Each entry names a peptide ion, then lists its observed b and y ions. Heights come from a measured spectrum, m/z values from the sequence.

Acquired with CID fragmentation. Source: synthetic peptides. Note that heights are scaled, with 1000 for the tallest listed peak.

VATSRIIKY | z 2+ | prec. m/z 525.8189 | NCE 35
171.113 | 80 (b(2)) / 182.081 | 160 (y(1)) /
258.150 | 20 (b(5)²⁺) / 268.676 | 20 (y(4)²⁺) /
272.160 | 20 (b(3)) / 310.176 | 270 (y(2)) /
314.692 | 20 (b(6)²⁺) / 371.235 | 60 (b(7)²⁺) /
390.242 | 20 (y(6)²⁺) / 423.260 | 90 (y(3)) /
435.282 | 360 (b(8)²⁺) / 440.766 | 250 (y(7)²⁺) /
476.285 | 190 (y(8)²⁺) / 515.294 | 50 (b(5)) /
628.378 | 170 (b(6)) / 692.445 | 20 (y(5)) /
741.462 | 1000 (b(7)) / 779.477 | 50 (y(6)) /
869.557 | 180 (b(8)) / 880.525 | 170 (y(7)) /
951.562 | 30 (y(8))

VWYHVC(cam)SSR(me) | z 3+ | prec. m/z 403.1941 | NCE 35
189.135 | 20 (y(1)) / 286.155 | 160 (b(2)) /
293.642 | 10 (b(4)²⁺) / 311.652 | 30 (y(5)²⁺) /
343.176 | 10 (b(5)²⁺) / 363.199 | 20 (y(3)) /
380.182 | 60 (y(6)²⁺) / 461.714 | 1000 (y(7)²⁺) /
523.229 | 30 (y(4)) / 554.753 | 390 (y(8)²⁺) /
586.277 | 20 (b(4)) / 622.298 | 30 (y(5))

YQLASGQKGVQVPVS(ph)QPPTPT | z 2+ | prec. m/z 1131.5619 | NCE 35
512.271 | 390 (y(5)) / 640.330 | 10 (y(6)) /
748.362 | 20 (b(7)) / 807.328 | 30 (y(7)) /
876.457 | 30 (b(8)) / 906.397 | 120 (y(8)) /
924.456 | 10 (b(17)²⁺) / 933.479 | 20 (b(9)) /
986.001 | 10 (y(19)²⁺) / 1003.450 | 460 (y(9)) /
1023.506 | 30 (b(19)²⁺) / 1032.547 | 120 (b(10)) /
1050.030 | 50 (y(20)²⁺) / 1102.518 | 90 (y(10)) /
1160.606 | 150 (b(11)) / 1230.577 | 20 (y(11)) /
1259.674 | 1000 (b(12)) / 1386.667 | 30 (y(13)) /
1455.795 | 80 (b(14)) / 1514.761 | 10 (y(14)) /
1699.841 | 10 (y(16)) / 1750.852 | 100 (b(16))

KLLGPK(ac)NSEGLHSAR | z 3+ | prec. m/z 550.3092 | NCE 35
175.119 | 40 (y(1)) / 235.627 | 110 (y(4)²⁺) /
242.186 | 60 (b(2)) / 246.156 | 50 (y(2)) /
292.169 | 20 (y(5)²⁺) / 320.680 | 140 (y(6)²⁺) /
333.188 | 230 (y(3)) / 340.229 | 10 (b(6)²⁺) /
355.270 | 130 (b(3)) / 385.201 | 30 (y(7)²⁺) /
397.250 | 20 (b(7)²⁺) / 412.292 | 70 (b(4)) /
428.717 | 100 (y(8)²⁺) / 440.766 | 70 (b(8)²⁺) /
470.247 | 500 (y(4)) / 485.739 | 80 (y(9)²⁺) /
505.287 | 40 (b(9)²⁺) / 509.345 | 30 (b(5)) /
533.798 | 110 (b(10)²⁺) / 570.791 | 30 (y(10)²⁺) /
583.331 | 60 (y(5)) / 590.340 | 30 (b(11)²⁺) /
619.318 | 260 (y(11)²⁺) / 640.353 | 330 (y(6)) /
647.829 | 780 (y(12)²⁺) / 658.870 | 130 (b(12)²⁺) /
679.450 | 70 (b(6)) / 702.386 | 50 (b(13)²⁺) /
704.371 | 1000 (y(13)²⁺) / 737.904 | 20 (b(14)²⁺) /
760.913 | 720 (y(14)²⁺) / 769.395 | 100 (y(7)) /
793.493 | 40 (b(7)) / 856.427 | 90 (y(8)) /
880.525 | 20 (b(8)) / 970.470 | 70 (y(9)) /
1009.568 | 70 (b(9)) / 1066.589 | 70 (b(10)) /
1179.673 | 50 (b(11))

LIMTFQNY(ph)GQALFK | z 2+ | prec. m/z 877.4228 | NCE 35
294.181 | 110 (y(2)) / 358.216 | 20 (b(3)) /
407.265 | 120 (y(3)) / 459.264 | 50 (b(4)) /
478.302 | 120 (y(4)) / 574.760 | 40 (y(9)²⁺) /
606.332 | 80 (b(5)) / 648.295 | 100 (y(10)²⁺) /
663.382 | 170 (y(6)) / 698.818 | 360 (y(11)²⁺) /
734.391 | 80 (b(6)) / 764.339 | 1000 (y(12)²⁺) /
820.881 | 30 (y(13)²⁺) / 848.433 | 110 (b(7)) /
906.412 | 110 (y(7)) / 1020.455 | 310 (y(8)) /
1091.463 | 60 (b(8)) / 1148.514 | 50 (y(9)) /
1276.543 | 60 (b(10)) / 1295.582 | 220 (y(10)) /
1347.580 | 100 (b(11)) / 1396.630 | 190 (y(11)) /
1460.664 | 150 (b(12)) / 1527.670 | 50 (y(12)) /
1607.733 | 60 (b(13))

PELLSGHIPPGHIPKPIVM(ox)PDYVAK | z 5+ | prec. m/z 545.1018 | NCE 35
227.103 | 30 (b(2)) / 340.187 | 10 (b(3)) /
346.684 | 40 (y(6)²⁺) / 367.695 | 120 (b(7)²⁺) /
412.556 | 580 (b(12)³⁺) / 420.202 | 20 (y(7)²⁺) /
424.237 | 170 (b(8)²⁺) / 450.251 | 340 (b(13)³⁺) /
458.588 | 60 (y(12)³⁺) / 469.736 | 30 (y(8)²⁺) /
472.764 | 10 (b(9)²⁺) / 480.282 | 50 (y(4)) /
496.283 | 40 (y(13)³⁺) / 525.300 | 10 (b(15)³⁺) /
526.278 | 20 (y(9)²⁺) / 549.801 | 40 (b(11)²⁺) /
560.976 | 30 (y(15)³⁺) / 574.805 | 80 (y(10)²⁺) /
593.327 | 20 (y(16)³⁺) / 595.309 | 40 (y(5)) /
597.324 | 10 (b(6)) / 618.330 | 520 (b(12)²⁺) /
625.678 | 680 (y(17)³⁺) / 628.368 | 30 (b(18)³⁺) /
638.852 | 10 (y(11)²⁺) / 663.373 | 100 (y(18)³⁺) /
674.872 | 30 (b(13)²⁺) / 677.380 | 20 (b(19)³⁺) /
687.378 | 1000 (y(12)²⁺) / 692.361 | 270 (y(6)) /
734.383 | 90 (b(7)) / 743.921 | 90 (y(13)²⁺) /
748.073 | 30 (b(21)³⁺) / 757.077 | 20 (y(21)³⁺) /
802.428 | 30 (b(22)³⁺) / 835.972 | 20 (b(16)²⁺) /
839.397 | 20 (y(7)) / 847.467 | 60 (b(8)) /
889.487 | 10 (y(16)²⁺) / 938.465 | 10 (y(8)) /
1148.602 | 60 (y(10))

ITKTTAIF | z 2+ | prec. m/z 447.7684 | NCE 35
166.086 | 470 (y(1)) / 215.139 | 140 (b(2)) /
279.170 | 90 (y(2)) / 343.234 | 30 (b(3)) /
350.207 | 20 (y(3)) / 365.229 | 160 (b(7)²⁺) /
391.226 | 10 (y(7)²⁺) / 545.329 | 40 (b(5)) /
552.303 | 30 (y(5)) / 616.366 | 170 (b(6)) /
680.398 | 380 (y(6)) / 729.451 | 1000 (b(7)) /
781.445 | 130 (y(7))

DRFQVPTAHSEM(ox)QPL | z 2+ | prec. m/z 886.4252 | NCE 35
419.204 | 20 (b(3)) / 504.249 | 20 (y(4)) /
526.767 | 10 (b(9)²⁺) / 547.262 | 90 (b(4)) /
570.283 | 20 (b(10)²⁺) / 634.805 | 40 (b(11)²⁺) /
646.331 | 470 (b(5)) / 708.322 | 100 (b(12)²⁺) /
720.323 | 40 (y(6)) / 743.383 | 30 (b(6)) /
772.352 | 680 (b(13)²⁺) / 820.878 | 1000 (b(14)²⁺) /
828.912 | 330 (y(14)²⁺) / 844.431 | 90 (b(7)) /
857.382 | 190 (y(7)) / 915.468 | 200 (b(8)) /
928.419 | 40 (y(8)) / 1029.467 | 10 (y(9)) /
1052.527 | 250 (b(9)) / 1126.520 | 410 (y(10)) /
1139.559 | 50 (b(10)) / 1225.588 | 70 (y(11)) /
1268.602 | 70 (b(11)) / 1415.637 | 40 (b(12)) /
1543.696 | 40 (b(13))

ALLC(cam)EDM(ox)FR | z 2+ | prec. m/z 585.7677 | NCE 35
185.128 | 50 (b(2)) / 298.213 | 70 (b(3)) /
322.187 | 50 (y(2)) / 437.165 | 110 (y(6)²⁺) /
458.243 | 50 (b(4)) / 469.223 | 50 (y(3)) /
493.707 | 1000 (y(7)²⁺) / 550.249 | 60 (y(8)²⁺) /
702.313 | 20 (b(6)) / 713.292 | 240 (y(5)) /
849.348 | 30 (b(7)) / 873.323 | 520 (y(6)) /
986.407 | 190 (y(7)) / 996.417 | 30 (b(8))

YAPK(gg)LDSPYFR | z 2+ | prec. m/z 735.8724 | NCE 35
570.296 | 10 (y(8)²⁺) / 582.303 | 20 (y(4)) /
618.822 | 1000 (y(9)²⁺) / 654.341 | 20 (y(10)²⁺) /
669.336 | 60 (y(5)) / 687.382 | 30 (b(5)) /
784.362 | 30 (y(6)) / 802.409 | 20 (b(6)) /
889.441 | 10 (b(7)) / 897.446 | 30 (y(7)) /
1236.637 | 10 (y(9))

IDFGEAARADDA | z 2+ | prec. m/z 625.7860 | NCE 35
205.082 | 90 (y(2)) / 229.118 | 150 (b(2)) /
320.109 | 60 (y(3)) / 376.187 | 100 (b(3)) /
391.146 | 80 (y(4)) / 409.686 | 20 (y(8)²⁺) /
430.717 | 50 (b(8)²⁺) / 433.208 | 50 (b(4)) /
466.235 | 20 (b(9)²⁺) / 511.731 | 870 (y(10)²⁺) /
523.749 | 230 (b(10)²⁺) / 547.247 | 400 (y(5)) /
562.251 | 240 (b(5)) / 569.244 | 40 (y(11)²⁺) /
581.262 | 1000 (b(11)²⁺) / 618.284 | 310 (y(6)) /
633.288 | 50 (b(6)) / 689.321 | 570 (y(7)) /
704.325 | 170 (b(7)) / 818.364 | 220 (y(8)) /
860.426 | 280 (b(8)) / 875.385 | 460 (y(9)) /
931.463 | 120 (b(9)) / 1022.454 | 410 (y(10)) /
1046.490 | 220 (b(10)) / 1137.481 | 80 (y(11))

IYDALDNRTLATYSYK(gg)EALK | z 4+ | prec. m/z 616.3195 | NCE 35
277.155 | 40 (b(2)) / 392.182 | 20 (b(3)) /
433.243 | 10 (y(6)²⁺) / 460.277 | 20 (y(4)) /
463.219 | 10 (b(4)) / 476.759 | 20 (y(7)²⁺) /
558.290 | 20 (y(8)²⁺) / 576.303 | 10 (b(5)) /
588.306 | 30 (b(10)²⁺) / 591.316 | 150 (y(14)³⁺) /
629.658 | 10 (y(15)³⁺) / 644.333 | 10 (y(10)²⁺) /
667.353 | 30 (y(16)³⁺) / 668.334 | 20 (b(16)³⁺) /
691.330 | 80 (b(6)) / 700.875 | 10 (y(11)²⁺) /
702.414 | 20 (y(5)) / 729.374 | 1000 (y(18)³⁺) /
783.729 | 330 (y(19)³⁺) / 865.478 | 20 (y(6)) /
952.510 | 30 (y(7))